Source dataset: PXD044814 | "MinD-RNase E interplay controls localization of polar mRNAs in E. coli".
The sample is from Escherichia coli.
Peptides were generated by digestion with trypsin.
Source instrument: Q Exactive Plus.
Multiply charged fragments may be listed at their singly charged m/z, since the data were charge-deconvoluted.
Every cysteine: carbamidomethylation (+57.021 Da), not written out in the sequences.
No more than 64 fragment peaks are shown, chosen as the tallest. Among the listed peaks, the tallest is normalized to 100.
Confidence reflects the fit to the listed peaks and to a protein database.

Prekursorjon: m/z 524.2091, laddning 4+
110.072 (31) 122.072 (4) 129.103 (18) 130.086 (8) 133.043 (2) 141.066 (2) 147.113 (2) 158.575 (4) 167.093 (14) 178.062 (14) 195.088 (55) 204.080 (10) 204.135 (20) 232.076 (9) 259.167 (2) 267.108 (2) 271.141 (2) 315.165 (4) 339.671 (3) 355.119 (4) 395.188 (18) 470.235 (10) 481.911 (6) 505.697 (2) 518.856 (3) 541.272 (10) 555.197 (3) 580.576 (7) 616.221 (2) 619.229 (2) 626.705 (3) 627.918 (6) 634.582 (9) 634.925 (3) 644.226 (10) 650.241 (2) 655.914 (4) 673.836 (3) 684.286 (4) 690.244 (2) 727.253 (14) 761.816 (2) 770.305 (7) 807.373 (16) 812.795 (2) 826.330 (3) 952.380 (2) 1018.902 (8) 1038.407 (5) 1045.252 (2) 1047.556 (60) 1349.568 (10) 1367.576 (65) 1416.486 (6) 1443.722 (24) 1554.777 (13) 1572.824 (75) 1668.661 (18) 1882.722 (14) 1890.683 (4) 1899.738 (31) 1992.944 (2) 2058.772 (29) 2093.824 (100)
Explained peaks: 110.072 -> imm. H | 129.103 -> y1-H2O | 130.086 -> y1-NH3 | 133.043 -> imm. C(cam) | 147.113 -> y1 | 167.093 -> y3(2+) | 178.062 -> b3(2+) | 195.088 -> b2 | 204.080 -> internal CA-CO | 204.135 -> y2 | 232.076 -> internal CA | 267.108 -> internal EH | 271.141 -> y5(2+) | 315.165 -> y3-H2O | 339.671 -> y6(2+) | 355.119 -> b3 | 395.188 -> y7-H2O(2+) | 470.235 -> y4 | 541.272 -> y5 | 555.197 -> b5 | 580.576 -> y15(3+) | 644.226 -> b11(2+) | 684.286 -> y11(2+) | 727.253 -> b7 | 770.305 -> y13(2+) | 807.373 -> y7 | 812.795 -> b14(2+) | 826.330 -> y14-NH3(2+) | 1018.902 -> y17(2+) | 1349.568 -> y11-H2O | 1367.576 -> y11 | 1416.486 -> b12 | 1668.661 -> y14 | 1882.722 -> y16-NH3 | 1890.683 -> b16 | 1899.738 -> y16 | 2093.824 -> p
Likeliest peptide: GHCAEGDCREDEHAHEGK
Match confidence: very high, 99%
Formula: C80H120N30O33S2; Backbone bonds with an ion: 13 of 17; Species: Escherichia coli; Neutral mass: 2092.807 Da